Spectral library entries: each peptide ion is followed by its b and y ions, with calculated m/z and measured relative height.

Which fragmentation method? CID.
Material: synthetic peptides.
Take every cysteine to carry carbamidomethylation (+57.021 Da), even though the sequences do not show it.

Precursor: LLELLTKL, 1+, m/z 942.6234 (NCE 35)
356.218;55 "b3"
361.245;19 "y3"
469.302;89 "b4"
474.329;23 "y4"
582.386;71 "b5"
587.413;33 "y5"
683.434;100 "b6"
716.455;18 "y6"
811.529;75 "b7"
829.539;24 "y7"

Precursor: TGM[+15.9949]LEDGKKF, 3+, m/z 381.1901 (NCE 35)
147.594;1 "y2^2"
159.076;16 "b2"
166.086;4 "y1"
240.152;100 "y4^2"
294.181;3 "y2"
297.666;31 "y5^2"
306.112;9 "b3"
362.187;11 "y6^2"
419.196;62 "b4"
479.298;3 "y4"
488.742;21 "b9^2"
492.247;79 "y8^2"
520.758;74 "y9^2"
548.238;5 "b5"
594.325;6 "y5"
663.265;11 "b6"

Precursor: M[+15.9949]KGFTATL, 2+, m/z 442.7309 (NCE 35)
132.102;11 "y1"
233.150;44 "y2"
276.138;8 "b2"
304.187;7 "y3"
326.660;6 "b6^2"
333.159;1 "b3"
369.213;5 "y7^2"
377.184;100 "b7^2"
405.234;14 "y4"
480.228;17 "b4"
581.275;15 "b5"
609.324;5 "y6"
652.312;64 "b6"
737.419;2 "y7"
753.360;79 "b7"

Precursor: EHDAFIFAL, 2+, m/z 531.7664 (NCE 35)
203.139;9 "y2"
267.109;1 "b2"
300.624;5 "b5^2"
350.207;30 "y3"
430.701;27 "b7^2"
453.173;48 "b4"
463.292;9 "y4"
466.219;100 "b8^2"
467.245;57 "y8^2"
600.241;6 "b5"
610.360;3 "y5"
713.325;38 "b6"
860.394;42 "b7"
931.431;27 "b8"

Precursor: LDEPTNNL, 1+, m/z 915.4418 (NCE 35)
360.188;3 "y3"
455.214;6 "b4"
461.235;3 "y4"
556.261;4 "b5"
558.288;100 "y5"
670.304;20 "b6"
687.331;18 "y6"
784.347;30 "b7"
802.358;2 "y7"

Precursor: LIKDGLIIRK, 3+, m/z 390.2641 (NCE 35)
147.113;2 "y1"
208.653;4 "y3^2"
227.175;9 "b2"
265.195;13 "y4^2"
303.214;3 "y2"
320.705;3 "b6^2"
350.247;16 "y6^2"
407.761;11 "y7^2"
416.298;30 "y3"
470.297;6 "b4"
471.808;100 "y8^2"
511.840;7 "b9^2"
527.319;2 "b5"
528.350;47 "y9^2"
529.382;17 "y4"
640.403;14 "b6"
699.488;1 "y6"
753.487;1 "b7"
814.515;3 "y7"

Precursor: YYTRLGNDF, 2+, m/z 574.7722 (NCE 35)
166.086;2 "y1"
281.113;8 "y2"
327.134;24 "b2"
377.698;1 "b6^2"
395.156;3 "y3"
428.182;7 "b3"
434.719;3 "b7^2"
452.178;4 "y4"
492.233;41 "b8^2"
493.241;12 "y8^2"
565.262;100 "y5"
584.283;15 "b4"
697.367;12 "b5"
721.363;11 "y6"
754.388;10 "b6"
822.410;90 "y7"
868.431;13 "b7"
983.458;12 "b8"
985.474;5 "y8"

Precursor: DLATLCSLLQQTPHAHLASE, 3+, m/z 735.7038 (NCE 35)
229.118;7 "b2"
235.092;3 "y2"
300.155;8 "b3"
314.158;2 "y6^2"
382.688;3 "y7^2"
401.203;9 "b4"
419.214;2 "y4"
431.214;4 "y8^2"
481.738;11 "y9^2"
514.287;10 "b5"
545.767;5 "y10^2"
556.273;6 "y5"
609.797;11 "y11^2"
627.310;9 "y6"
666.339;22 "y12^2"
674.318;12 "b6"
761.350;5 "b7"
764.369;4 "y7"
766.397;31 "y14^2"
789.901;3 "b14^2"
825.419;5 "b15^2"
846.412;100 "y15^2"
861.421;7 "y8"
874.434;6 "b8"
893.949;15 "b16^2"
902.954;64 "y16^2"
950.491;7 "b17^2"
953.478;40 "y17^2"
962.469;5 "y9"
986.009;7 "b18^2"
987.518;6 "b9"
988.997;92 "y18^2"
1029.526;37 "b19^2"
1045.539;7 "y19^2"
1090.528;2 "y10"
1115.577;3 "b10"
1243.635;5 "b11"
1344.683;2 "b12"

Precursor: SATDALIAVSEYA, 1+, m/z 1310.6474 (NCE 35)
559.272;2 "b6"
672.356;11 "b7"
743.393;17 "b8"
752.383;2 "y7"
842.462;58 "b9"
929.494;9 "b10"
1051.531;4 "y10"
1058.536;17 "b11"
1221.600;100 "b12"
1223.615;2 "y12"

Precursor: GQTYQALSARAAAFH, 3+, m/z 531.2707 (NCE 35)
186.087;8 "b2"
287.135;5 "b3"
372.201;5 "y7^2"
415.717;23 "y8^2"
472.259;8 "y9^2"
507.778;18 "y10^2"
571.807;21 "y11^2"
653.339;54 "y12^2"
703.862;100 "y13^2"
718.868;10 "b14^2"
762.378;5 "b7"

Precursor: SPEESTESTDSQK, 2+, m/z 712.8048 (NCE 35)
314.135;10 "b3"
362.203;24 "y3"
397.680;4 "y7^2"
443.177;27 "b4"
477.230;12 "y4"
491.720;2 "y9^2"
530.209;18 "b5"
556.241;4 "y10^2"
578.278;29 "y5"
620.762;12 "y11^2"
631.257;12 "b6"
665.310;75 "y6"
669.289;39 "y12^2"
760.300;25 "b7"
794.353;33 "y7"
847.332;6 "b8"
895.400;59 "y8"
948.379;4 "b9"
982.432;100 "y9"
1063.406;24 "b10"
1111.475;43 "y10"
1150.438;4 "b11"
1240.518;20 "y11"
1278.497;6 "b12"

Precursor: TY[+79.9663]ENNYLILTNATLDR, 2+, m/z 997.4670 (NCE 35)
290.146;1 "y2"
345.085;2 "b2"
403.230;4 "y3"
474.127;4 "b3"
504.278;10 "y4"
575.315;8 "y5"
588.170;3 "b4"
689.358;21 "y6"
702.213;4 "b5"
790.405;47 "y7"
825.428;3 "y14^2"
865.276;11 "b6"
903.489;100 "y8"
946.943;2 "y15^2"
978.360;14 "b7"
1016.573;39 "y9"
1091.444;23 "b8"
1129.658;29 "y10"
1204.529;13 "b9"
1292.721;10 "y11"
1305.576;5 "b10"
1406.764;4 "y12"
1419.619;2 "b11"
1490.656;4 "b12"
1520.807;2 "y13"
1591.704;2 "b13"
1649.849;3 "y14"
1704.788;2 "b14"
1819.815;3 "b15"

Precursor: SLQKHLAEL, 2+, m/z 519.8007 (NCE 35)
201.123;18 "b2"
261.145;6 "y2"
329.182;3 "b3"
332.182;5 "y3"
354.214;6 "b6^2"
389.732;12 "b7^2"
419.743;18 "y7^2"
445.266;18 "y4"
454.253;100 "b8^2"
457.277;1 "b4"
476.285;8 "y8^2"
582.325;9 "y5"
594.336;2 "b5"
707.420;38 "b6"
710.420;18 "y6"
778.457;39 "b7"
838.478;17 "y7"
907.500;2 "b8"

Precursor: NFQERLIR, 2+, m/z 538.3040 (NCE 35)
175.119;50 "y1"
262.119;9 "b2"
279.198;35 "y4^2"
288.203;12 "y2"
338.164;2 "b5^2"
343.719;3 "y5^2"
390.177;23 "b3"
394.706;6 "b6^2"
401.287;30 "y3"
407.748;9 "y6^2"
451.248;8 "b7^2"
481.283;22 "y7^2"
519.220;15 "b4"
557.388;32 "y4"
675.321;17 "b5"
686.431;5 "y5"
788.405;28 "b6"
814.489;5 "y6"
901.489;100 "b7"